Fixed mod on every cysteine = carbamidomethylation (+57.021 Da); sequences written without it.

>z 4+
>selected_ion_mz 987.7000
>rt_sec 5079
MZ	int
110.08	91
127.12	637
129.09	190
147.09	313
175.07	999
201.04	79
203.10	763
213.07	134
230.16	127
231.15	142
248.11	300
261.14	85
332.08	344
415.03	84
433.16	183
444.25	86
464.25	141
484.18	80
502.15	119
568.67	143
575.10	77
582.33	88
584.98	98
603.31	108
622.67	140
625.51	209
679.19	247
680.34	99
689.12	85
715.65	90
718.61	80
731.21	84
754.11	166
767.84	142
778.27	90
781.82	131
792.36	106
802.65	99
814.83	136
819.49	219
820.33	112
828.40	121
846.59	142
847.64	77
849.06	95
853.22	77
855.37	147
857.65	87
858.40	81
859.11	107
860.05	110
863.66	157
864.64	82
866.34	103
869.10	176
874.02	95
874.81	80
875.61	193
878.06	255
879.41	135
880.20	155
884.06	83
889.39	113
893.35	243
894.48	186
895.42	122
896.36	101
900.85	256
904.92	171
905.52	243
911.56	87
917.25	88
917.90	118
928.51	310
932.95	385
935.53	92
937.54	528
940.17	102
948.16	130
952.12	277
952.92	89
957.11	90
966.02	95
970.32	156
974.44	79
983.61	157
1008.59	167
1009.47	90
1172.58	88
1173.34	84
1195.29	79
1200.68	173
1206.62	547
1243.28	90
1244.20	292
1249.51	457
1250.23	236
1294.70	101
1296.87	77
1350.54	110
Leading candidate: AMETSTQSSGDHQEQHISVQEMQELKDTLSQSETK
Reliability: secure, 99%
Modifications: none
Monoisotopic mass: 3946.7797 Da
Precursor error: -2.2 ppm
Intensity explained: 38%
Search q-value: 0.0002
Protein match: Nucleoprotein TPR (Tpr, F6ZDS4)
Observed mass: 3946.771 Da
Fragment ions:
  110.08 immonium H
  129.09 y1-H2O+
  147.09 y1+
  175.07 a2+
  203.10 b2+
  248.11 y2+
  332.08 b3+
  433.16 b4+
  464.25 y4+
  502.15 b5-H2O+
  575.10 y5-NH3+
  625.51 y11++
  679.19 y6+
  680.34 y6+ M+1
  792.36 y7+
  819.49 y14++
  878.06 b16++
  884.06 y15++
  893.35 y8+
  948.16 y16++
  1008.59 y9+
  1009.47 y9+ M+1
  1206.62 y32+++
  1249.51 y11+ or y33+++
  1294.70 y22++

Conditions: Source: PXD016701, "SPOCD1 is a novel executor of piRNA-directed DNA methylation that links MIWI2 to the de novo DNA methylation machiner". The biological material was derived from Mus musculus. The study asks how the piRNA-guided protein MIWI2 directs de novo DNA methylation of young transposable elements in male foetal germ cells. Anti-HA affinity purifications from foetal testes of mice carrying HA-tagged SPOCD1 were compared with the same purification from wild-type testes to find SPOCD1-associated proteins, with lysates treated with benzonase. Sample conditions: material: foetal testis; time: embryonic day 16.5; genotype: Spocd1 HA-tagged (Spocd1HA/+); treatment: benzonase; extract: anti-HA immunoprecipitation. Protease: trypsin. Acquisition: HCD on Orbitrap Fusion Lumos. Fragment m/z values are accurate only to about 0.5.